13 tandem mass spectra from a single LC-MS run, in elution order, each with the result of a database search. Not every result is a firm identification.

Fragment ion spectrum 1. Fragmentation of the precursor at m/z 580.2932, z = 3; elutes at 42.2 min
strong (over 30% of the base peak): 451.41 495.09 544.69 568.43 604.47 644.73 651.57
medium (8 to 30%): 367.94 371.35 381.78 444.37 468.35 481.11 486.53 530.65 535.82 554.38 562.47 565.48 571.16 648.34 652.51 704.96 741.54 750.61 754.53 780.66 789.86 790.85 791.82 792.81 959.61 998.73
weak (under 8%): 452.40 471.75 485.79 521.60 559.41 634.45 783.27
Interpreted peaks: 568.43 is b6++, 604.47 is y5+, 651.57 is a3+, 741.54 is y6+, 554.38 is a2+, 959.61 is y7+, 648.34 is b7++, 444.37 is y4+, 754.53 is b9++, 780.66 is b4+, 565.48 is b2-NH3+, 468.35 is b1+, 371.35 is y6++, 998.73 is b5+, 704.96 is b8++, 783.27 is b10++, 559.41 is b6-H2O++
Peptide call: (tmtpro)-YNPTW(diox)HC(cam)IVGR (0.90)

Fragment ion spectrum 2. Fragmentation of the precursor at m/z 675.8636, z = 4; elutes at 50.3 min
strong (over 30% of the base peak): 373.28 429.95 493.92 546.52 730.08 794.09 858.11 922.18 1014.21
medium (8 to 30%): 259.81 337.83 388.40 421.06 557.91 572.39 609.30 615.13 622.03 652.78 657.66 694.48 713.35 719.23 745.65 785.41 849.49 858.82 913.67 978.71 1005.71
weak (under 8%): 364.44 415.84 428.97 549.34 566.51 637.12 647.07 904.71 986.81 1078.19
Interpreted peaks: 922.18 is y16++, 858.11 is y15++, 730.08 is y13++, 794.09 is y14++, 373.28 is b4++, 546.52 is b2+, 1014.21 is y18++, 429.95 is b5++, 493.92 is b6++, 622.03 is b8++, 858.82 is b5+, 337.83 is b3++, 557.91 is b7++, 978.71 is y17++, 657.66 is b9++ or b3-NH3+, 694.48 is y12++, 615.13 is y16+++, 719.23 is y19+++, 652.78 is y17+++, 745.65 is b4+, 572.39 is y10++ or y15+++, 637.12 is y11++, 986.81 is b6+, 1078.19 is y19++
Peptide call: K(tmtpro)IQALQQQADEAEDRAQGLQR (0.95)

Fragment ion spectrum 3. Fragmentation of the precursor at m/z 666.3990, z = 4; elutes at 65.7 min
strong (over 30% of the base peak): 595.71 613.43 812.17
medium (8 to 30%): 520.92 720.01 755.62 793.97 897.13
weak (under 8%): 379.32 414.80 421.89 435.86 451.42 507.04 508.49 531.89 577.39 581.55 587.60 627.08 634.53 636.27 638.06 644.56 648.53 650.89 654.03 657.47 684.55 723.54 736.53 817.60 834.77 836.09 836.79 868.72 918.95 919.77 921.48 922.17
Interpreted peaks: 812.17 is y13++, 793.97 is y18+++, 520.92 is b8++, 755.62 is y12++, 897.13 is y15++, 720.01 is y11++, 648.53 is b11++, 868.72 is y14++, 684.55 is y10++
Peptide call: IVAPGK(tmtpro)GILAADESTGSIAK(tmtpro)R (0.90)

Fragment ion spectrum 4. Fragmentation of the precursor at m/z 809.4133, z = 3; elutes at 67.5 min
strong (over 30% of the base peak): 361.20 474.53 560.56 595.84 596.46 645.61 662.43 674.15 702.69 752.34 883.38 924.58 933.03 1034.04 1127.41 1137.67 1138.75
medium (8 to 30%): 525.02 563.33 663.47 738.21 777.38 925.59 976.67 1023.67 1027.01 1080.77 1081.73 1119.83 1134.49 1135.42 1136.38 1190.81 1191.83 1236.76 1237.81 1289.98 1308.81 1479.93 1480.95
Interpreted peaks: 645.61 is b11++, 1137.67 is y11+, 595.84 is b10++, 474.53 is b7++, 752.34 is b14++, 883.38 is b16++, 702.69 is b13++, 560.56 is b9++, 1138.75 is y11+ isotope, 674.15 is b12++, 924.58 is y8+, 662.43 is y6+, 361.20 is y3+, 777.38 is y7+, 1080.77 is y10+, 925.59 is y8+ isotope, 563.33 is y5+, 1190.81 is b10+, 1081.73 is y10+ isotope, 1191.83 is b10+ isotope, 1289.98 is b11+, 663.47 is y6+ isotope, 1236.76 is y12+, 525.02 is b8++, 1479.93 is y15+, 1023.67 is y9+, 1119.83 is b9+
Peptide call: (tmtpro)-RGTGGVDTAAVGGVFDVSN(deam)ADR (0.90)

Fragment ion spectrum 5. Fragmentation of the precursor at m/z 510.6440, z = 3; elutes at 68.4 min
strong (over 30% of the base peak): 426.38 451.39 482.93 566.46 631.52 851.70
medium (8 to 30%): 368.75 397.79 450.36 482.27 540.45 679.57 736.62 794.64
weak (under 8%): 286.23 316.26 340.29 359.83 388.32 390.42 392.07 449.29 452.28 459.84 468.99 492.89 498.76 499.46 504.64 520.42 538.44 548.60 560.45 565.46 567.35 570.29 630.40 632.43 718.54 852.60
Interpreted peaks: 482.93 is b7++, 566.46 is y2+, 426.38 is b6++, 451.39 is y1+, 851.70 is b6+, 631.52 is b4+, 450.36 is y5++, 794.64 is b5+, 397.79 is b5++, 368.75 is y4++, 679.57 is y3+, 540.45 is b8++, 736.62 is y4+, 560.45 is b3+, 340.29 is y3++, 567.35 is y2+ isotope, 359.83 is y4-H2O++, 316.26 is b4++, 452.28 is y1+ isotope, 632.43 is b4+ isotope, 852.60 is b6+ isotope
Peptide call: (tmtpro)-AAIAYGLDK(tmtpro) (0.60); or (tmtpro)-AALAYGLDK(tmtpro) (0.40)
These differ only by I and L, which have the same mass.

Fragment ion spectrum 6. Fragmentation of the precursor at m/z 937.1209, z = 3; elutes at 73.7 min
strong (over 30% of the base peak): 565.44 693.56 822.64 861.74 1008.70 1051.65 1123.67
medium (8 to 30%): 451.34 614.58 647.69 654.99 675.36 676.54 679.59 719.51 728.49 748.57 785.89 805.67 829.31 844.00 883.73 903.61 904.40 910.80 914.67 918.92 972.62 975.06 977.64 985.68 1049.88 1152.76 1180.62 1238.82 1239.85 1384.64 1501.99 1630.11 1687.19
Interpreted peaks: 861.74 is b5+, 822.64 is y4+, 565.44 is y2+, 693.56 is y3+, 1051.65 is b6+, 1123.67 is y7+, 1008.70 is y6+, 748.57 is b4+, 1180.62 is y8+, 1152.76 is b7+, 647.69 is b3+, 785.89 is y11++, 829.31 is y12++, 451.34 is y1+, 1239.85 is b8+, 719.51 is y10-H2O++, 975.06 is y14++, 844.00 is b12++, 985.68 is b15-H2O++, 1501.99 is b10+, 728.49 is y10++, 1630.11 is b11+, 654.99 is y9++, 676.54 is y3-NH3+, 805.67 is y4-NH3+
Peptide call: (tmtpro)-DNLTLW(kyn)TSDM(ox)QGDGEEQNK(tmtpro) (0.90)

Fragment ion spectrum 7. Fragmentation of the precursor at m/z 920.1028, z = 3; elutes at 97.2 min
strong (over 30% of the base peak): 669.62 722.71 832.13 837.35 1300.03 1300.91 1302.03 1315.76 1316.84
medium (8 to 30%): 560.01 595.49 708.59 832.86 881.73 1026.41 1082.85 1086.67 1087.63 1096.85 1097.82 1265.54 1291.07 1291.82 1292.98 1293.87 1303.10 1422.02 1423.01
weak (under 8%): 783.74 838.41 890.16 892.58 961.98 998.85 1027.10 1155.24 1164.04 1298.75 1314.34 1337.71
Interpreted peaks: 722.71 is y10++, 1315.76 is b9+, 832.13 is b12++, 837.35 is y12++, 1316.84 is b9+ isotope, 1096.85 is y7+, 1086.67 is b7+, 1026.41 is b15++, 1097.82 is y7+ isotope, 595.49 is y3+, 1082.85 is b16++, 1087.63 is b7+ isotope, 881.73 is b13++, 708.59 is y4+, 1298.75 is b9-NH3+
Peptide call: (tmtpro)-STNC(cam)FGDNDPIDVC(cam)EIGSK(tmtpro) with a sodium ion in place of a proton (+21.982 Da) (unlocalised) (0.40)

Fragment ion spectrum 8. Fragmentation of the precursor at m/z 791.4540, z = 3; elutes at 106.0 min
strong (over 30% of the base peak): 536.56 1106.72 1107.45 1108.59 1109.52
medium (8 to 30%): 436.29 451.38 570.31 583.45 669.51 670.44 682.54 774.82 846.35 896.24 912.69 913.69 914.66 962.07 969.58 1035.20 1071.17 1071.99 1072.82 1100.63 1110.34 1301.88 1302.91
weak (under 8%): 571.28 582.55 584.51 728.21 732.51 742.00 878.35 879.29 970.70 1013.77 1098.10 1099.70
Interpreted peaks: 536.56 is y4++, 451.38 is y1+, 846.35 is y10++, 1071.99 is y4+, 583.45 is b2+, 1301.88 is b9+, 682.54 is b3+, 436.29 is b1+, 584.51 is b2+ isotope, 732.51 is y7++
Peptide call: (tmtpro)-MFVGGLSW(kyn)DTSK(tmtpro)K(tmtpro) (0.80)

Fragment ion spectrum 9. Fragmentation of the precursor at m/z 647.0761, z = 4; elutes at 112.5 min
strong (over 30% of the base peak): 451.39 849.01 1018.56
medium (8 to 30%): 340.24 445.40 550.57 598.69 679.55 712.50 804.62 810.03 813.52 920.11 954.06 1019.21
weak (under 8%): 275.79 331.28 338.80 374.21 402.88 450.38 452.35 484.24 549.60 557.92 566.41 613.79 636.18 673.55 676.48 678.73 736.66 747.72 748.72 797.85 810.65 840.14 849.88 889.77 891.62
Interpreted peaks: 849.01 is b13++, 451.39 is y1+, 1018.56 is b16++, 679.55 is y3+ or y9++, 550.57 is y2+, 445.40 is y5++, 954.06 is b15++, 810.03 is y11++, 340.24 is y3++, 813.52 is b12++, 920.11 is y13++, 804.62 is b6+, 736.66 is y10++, 840.14 is b13-H2O++, 891.62 is y12++, 676.48 is b4+, 275.79 is y2++, 889.77 is y5+, 452.35 is y1+ isotope
Peptide call: (tmtpro)-AANDAGYFNDEMAPIEVK(tmtpro) plus a sodium ion in place of a proton (+21.982 Da), site not determined (0.90)

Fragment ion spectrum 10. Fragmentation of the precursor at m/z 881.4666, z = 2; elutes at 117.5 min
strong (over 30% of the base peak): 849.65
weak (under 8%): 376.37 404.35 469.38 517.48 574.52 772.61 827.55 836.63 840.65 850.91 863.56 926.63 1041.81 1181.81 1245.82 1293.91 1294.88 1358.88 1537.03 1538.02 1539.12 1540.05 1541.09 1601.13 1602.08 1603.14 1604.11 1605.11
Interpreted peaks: 926.63 is y8+, 404.35 is b1+, 1358.88 is y12+, 836.63 is b5+, 1245.82 is y11+, 517.48 is b2+, 574.52 is b3+, 469.38 is y3+
Peptide call: (tmtpro)-VIGM(ox)DVAASEFFR (0.65)

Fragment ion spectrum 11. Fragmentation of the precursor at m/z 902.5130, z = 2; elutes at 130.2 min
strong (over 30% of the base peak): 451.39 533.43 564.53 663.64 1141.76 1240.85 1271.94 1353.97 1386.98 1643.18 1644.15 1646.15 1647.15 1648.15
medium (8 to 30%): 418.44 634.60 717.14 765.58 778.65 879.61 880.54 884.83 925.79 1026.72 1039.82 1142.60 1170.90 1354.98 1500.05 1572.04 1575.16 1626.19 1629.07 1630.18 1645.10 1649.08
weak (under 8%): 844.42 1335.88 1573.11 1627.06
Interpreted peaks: 1141.76 is b7+, 1353.97 is b9+, 451.39 is y1+, 1271.94 is y8+, 663.64 is y3+, 533.43 is b2+, 1240.85 is b8+, 1386.98 is y9+, 564.53 is y2+, 1039.82 is y6+, 879.61 is b5+, 634.60 is b3+, 778.65 is y4+, 765.58 is b4+, 1026.72 is b6+, 418.44 is b1+, 1170.90 is y7+, 880.54 is b5+ isotope, 925.79 is y5+, 1354.98 is b9+ isotope, 1142.60 is b7+ isotope, 1335.88 is b9-H2O+
Peptide call: (tmtpro)-LDTMNFDVIK(tmtpro) (0.99)

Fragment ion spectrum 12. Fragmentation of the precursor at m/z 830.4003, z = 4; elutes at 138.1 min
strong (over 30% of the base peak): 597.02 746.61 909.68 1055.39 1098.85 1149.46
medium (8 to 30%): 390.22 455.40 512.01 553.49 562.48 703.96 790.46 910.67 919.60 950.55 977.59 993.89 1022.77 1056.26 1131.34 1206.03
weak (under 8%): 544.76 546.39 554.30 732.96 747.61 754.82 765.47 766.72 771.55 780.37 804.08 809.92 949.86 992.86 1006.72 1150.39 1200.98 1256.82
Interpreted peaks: 1055.39 is y19++, 1149.46 is y21++, 746.61 is b4+, 1098.85 is y20++, 909.68 is b5+, 512.01 is b6++, 562.48 is b7++, 1206.03 is y22++, 455.40 is b5++, 910.67 is b5+ isotope, 1022.77 is b6+, 390.22 is y3+, 790.46 is y7+, 919.60 is y8+, 747.61 is b4+ isotope, 546.39 is y5+, 1200.98 is b19++
Peptide call: (tmtpro)-VLDNYLTSPLPEEVDETSAEDEGVSQR + a sodium ion in place of a proton (+21.982 Da) (site open) (0.40)

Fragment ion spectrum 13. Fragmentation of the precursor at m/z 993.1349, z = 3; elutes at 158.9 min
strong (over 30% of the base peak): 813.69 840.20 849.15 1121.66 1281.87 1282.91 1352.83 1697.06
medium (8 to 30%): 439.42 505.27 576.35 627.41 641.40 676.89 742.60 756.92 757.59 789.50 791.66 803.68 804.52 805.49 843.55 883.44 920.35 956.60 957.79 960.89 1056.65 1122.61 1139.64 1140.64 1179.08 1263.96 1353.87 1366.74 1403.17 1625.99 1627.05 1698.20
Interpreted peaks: 1281.87 is y11+, 1282.91 is y11+ isotope, 1121.66 is b7-H2O+, 1697.06 is b12+, 1352.83 is y12+, 813.69 is b11++, 849.15 is b12++, 840.20 is b12-H2O++, 804.52 is b11-H2O++ or b4-NH3+, 1122.61 is b7-H2O+ isotope, 920.35 is y16++, 641.40 is y11++, 1353.87 is y12+ isotope, 1139.64 is b7+, 956.60 is y8+, 803.68 is b4-H2O+, 843.55 is y7+, 1698.20 is b12+ isotope, 742.60 is y6+, 1627.05 is b11+ isotope, 1625.99 is b11+, 1140.64 is b7+ isotope, 676.89 is y12++, 960.89 is precursor-H3PO4+++, 627.41 is y5+, 957.79 is y8+ isotope, 439.42 is y3+
Peptide call: (tmtpro)-TS(ph)TFC(cam)GTPEFLAPEVLTDTSYTR (0.45); or (tmtpro)-T(ph)STFC(cam)GTPEFLAPEVLTDTSYTR (0.20); or (tmtpro)-TST(ph)FC(cam)GTPEFLAPEVLTDTSYTR (0.15); or (tmtpro)-TSTFC(cam)GT(ph)PEFLAPEVLTDTSYTR (0.10)
These differ only in where the modification sits.

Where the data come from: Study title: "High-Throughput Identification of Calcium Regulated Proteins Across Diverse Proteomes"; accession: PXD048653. Source species: Homo sapiens. The sample: strain: HEK293T; material: cell lysate, soluble fraction after heating; treatment: thermal gradient 42-62 °C (PISA). The protease here was trypsin. Acquisition details: instrument Orbitrap Eclipse, fragmentation CID. The fragment scans are low resolution (about ±0.5 m/z).